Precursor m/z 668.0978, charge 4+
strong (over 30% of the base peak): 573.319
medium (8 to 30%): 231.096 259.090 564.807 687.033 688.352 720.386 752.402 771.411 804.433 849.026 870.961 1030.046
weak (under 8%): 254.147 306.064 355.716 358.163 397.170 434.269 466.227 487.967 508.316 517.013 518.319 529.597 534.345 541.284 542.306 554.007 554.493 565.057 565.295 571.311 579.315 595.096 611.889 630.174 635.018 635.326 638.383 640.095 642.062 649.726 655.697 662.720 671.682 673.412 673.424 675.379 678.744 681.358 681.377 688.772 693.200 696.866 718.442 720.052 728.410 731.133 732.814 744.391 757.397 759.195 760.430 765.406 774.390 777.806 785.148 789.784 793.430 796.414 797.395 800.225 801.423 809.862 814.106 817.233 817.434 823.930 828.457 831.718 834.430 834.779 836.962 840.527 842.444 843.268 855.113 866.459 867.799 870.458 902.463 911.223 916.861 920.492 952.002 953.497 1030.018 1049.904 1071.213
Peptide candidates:
1. EEVGPVGVETMRQLKNTLDPRGLM 0.90
Mods: none
Elemental formula: C113H193N33O37S2
Theoretical neutral mass: 2668.3677 Da
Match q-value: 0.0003
Protein: Probable D-lactate dehydrogenase, mitochondrial (Ldhd, Q7TNG8)
Location: 455-478
Observed mass: 2668.362 Da
Fragment annotation: y5 (573.319), y6 (688.352), y7 (801.423), y8 (902.463), y14(2+) (836.962), y16(2+) (952.002), y18(2+) (1030.046), y18(3+) (687.033), y19(3+) (720.052), y20(3+) (752.402), y21(3+) (771.411), y22(3+) (804.433), b2 (259.090), b3 (358.163), b4-18 (397.170), a2 (231.096), y19(3+) iso1 (720.386)

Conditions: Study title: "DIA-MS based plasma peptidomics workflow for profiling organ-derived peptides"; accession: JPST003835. Sample source (organism): Mus musculus. Sample details: material: kidney; extract: endogenous peptide extract. These are peptides measured without any protease digest. These spectra were measured on timsTOF HT.